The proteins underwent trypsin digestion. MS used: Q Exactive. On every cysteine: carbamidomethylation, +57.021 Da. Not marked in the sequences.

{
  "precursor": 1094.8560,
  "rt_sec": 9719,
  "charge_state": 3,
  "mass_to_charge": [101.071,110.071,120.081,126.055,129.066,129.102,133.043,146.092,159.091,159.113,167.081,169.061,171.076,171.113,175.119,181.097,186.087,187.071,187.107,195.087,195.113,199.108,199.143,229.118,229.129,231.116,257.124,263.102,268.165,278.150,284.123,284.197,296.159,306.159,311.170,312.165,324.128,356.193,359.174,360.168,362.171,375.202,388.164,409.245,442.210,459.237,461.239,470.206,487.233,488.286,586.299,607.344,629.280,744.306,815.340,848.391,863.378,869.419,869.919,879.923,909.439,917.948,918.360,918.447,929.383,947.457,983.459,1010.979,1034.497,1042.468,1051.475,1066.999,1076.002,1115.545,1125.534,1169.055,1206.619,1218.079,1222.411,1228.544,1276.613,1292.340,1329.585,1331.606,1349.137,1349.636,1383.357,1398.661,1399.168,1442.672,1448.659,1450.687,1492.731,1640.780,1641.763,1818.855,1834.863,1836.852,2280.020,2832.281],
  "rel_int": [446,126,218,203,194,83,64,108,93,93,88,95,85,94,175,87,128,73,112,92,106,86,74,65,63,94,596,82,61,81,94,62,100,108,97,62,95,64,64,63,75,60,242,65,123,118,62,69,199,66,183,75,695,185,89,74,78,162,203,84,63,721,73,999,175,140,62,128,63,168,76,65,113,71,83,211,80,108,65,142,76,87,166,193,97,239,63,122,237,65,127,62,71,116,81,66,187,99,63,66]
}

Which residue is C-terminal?
Arginine, symbol R.

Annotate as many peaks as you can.
175.119  y1
306.159  y2
629.280  y5
744.306  y6
815.340  y7
929.383  y8
1042.468  y9
1228.544  y10
1329.585  y11
1442.672  y12
1640.780  y14
869.419  y15^2
1834.863  y16
917.948  y16^2
1010.979  y18^2
1218.079  y22^2
1349.137  y24^2
1398.661  y25^2
129.066  b2
257.124  b3
388.164  b4
487.233  b5
586.299  b6
848.391  b8
947.457  b9
1034.497  b10
1448.659  b14
909.439  y16-NH3^2
1066.999  y19-NH3^2
470.206  b5-NH3
1115.545  b11-H2O
101.071  a2
229.129  a3
360.168  a4
459.237  a5
1641.763  precursor^2
159.113  internal-VS-CO
169.061  internal-EG-H2O
171.113  internal-PT-CO
181.097  internal-PT-H2O
186.087  internal-GQ
187.071  internal-EG
187.107  internal-VS
195.087  internal-GH
195.113  internal-PP
199.108  internal-PT
199.143  internal-VV
229.118  internal-VE
231.116  internal-MV
263.102  internal-FD
278.150  internal-PPT-H2O
284.123  internal-GEP
296.159  internal-PPT
324.128  internal-GHE
359.174  internal-QMV
362.171  internal-VFD
409.245  internal-PPTI
461.239  internal-VVFD
607.344  internal-PPPTIT
110.071  immonium H
120.081  immonium F
159.091  immonium W
869.919  y15^2 13C
918.447  y16^2 13C
1349.636  y24^2 13C
1399.168  y25^2 13C

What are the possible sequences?
AGQMVVFDVSVEGEPPPTITWINAN(deam)GHEMR
Confidence: 99%

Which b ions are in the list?
b2, b3, b4, b5, b6, b8, b9, b10 and b14.

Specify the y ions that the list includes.
y1, y2, y5, y6, y7, y8, y9, y10, y11, y12, y14, y15, y16, y18, y22, y24 and y25.

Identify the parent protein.
non-specific serine/threonine protein kinase (bma-unc-22, A0A0K0JSP5), residues 2588 to 2617.

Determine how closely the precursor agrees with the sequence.
The theoretical m/z is 1094.8568, which gives an error of -0.7 ppm.